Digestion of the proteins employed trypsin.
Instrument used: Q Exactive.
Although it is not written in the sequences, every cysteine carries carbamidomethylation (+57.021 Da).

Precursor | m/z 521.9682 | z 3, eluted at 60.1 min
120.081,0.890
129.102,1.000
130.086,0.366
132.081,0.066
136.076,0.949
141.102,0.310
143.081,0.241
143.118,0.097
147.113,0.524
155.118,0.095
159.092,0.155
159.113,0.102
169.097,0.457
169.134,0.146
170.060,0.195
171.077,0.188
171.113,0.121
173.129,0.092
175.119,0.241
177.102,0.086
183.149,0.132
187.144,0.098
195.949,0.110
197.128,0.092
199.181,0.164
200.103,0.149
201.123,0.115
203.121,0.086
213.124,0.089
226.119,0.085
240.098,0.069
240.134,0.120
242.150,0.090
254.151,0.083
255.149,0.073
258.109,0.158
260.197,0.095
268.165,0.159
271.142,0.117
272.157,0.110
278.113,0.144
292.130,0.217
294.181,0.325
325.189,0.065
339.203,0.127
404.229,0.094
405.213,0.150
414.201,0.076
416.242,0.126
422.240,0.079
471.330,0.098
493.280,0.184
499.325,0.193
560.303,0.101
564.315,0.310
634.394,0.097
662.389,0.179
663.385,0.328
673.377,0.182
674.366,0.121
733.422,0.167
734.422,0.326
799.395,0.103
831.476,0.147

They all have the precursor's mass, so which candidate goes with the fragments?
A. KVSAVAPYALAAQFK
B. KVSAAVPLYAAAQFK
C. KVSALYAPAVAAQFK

It's C: KVSALYAPAVAAQFK.

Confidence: 99%
Labelled peaks: 120.08 is immonium F, 129.10 is y(1)-H2O, 130.09 is y(1)-NH3, 136.08 is immonium Y, 141.10 is int AP-CO, 143.08 is int AA, 143.12 is int AV-CO, 147.11 is y(1), 169.10 is int AP, 171.11 is int AV, 200.10 is int AQ, 240.13 is int APA, 242.15 is int AVA, 268.17 is int PAV, 271.14 is int AAQ, 294.18 is y(2), 339.20 is int APAV, 404.23 is y(3)-H2O, 405.21 is y(3)-NH3, 416.24 is y(8)^2, 422.24 is y(3), 471.33 is a(5), 493.28 is y(4), 499.33 is b(5), 564.32 is y(5), 634.39 is a(6), 662.39 is b(6), 663.39 is y(6), 733.42 is b(7), 734.42 is y(7), 831.48 is y(8)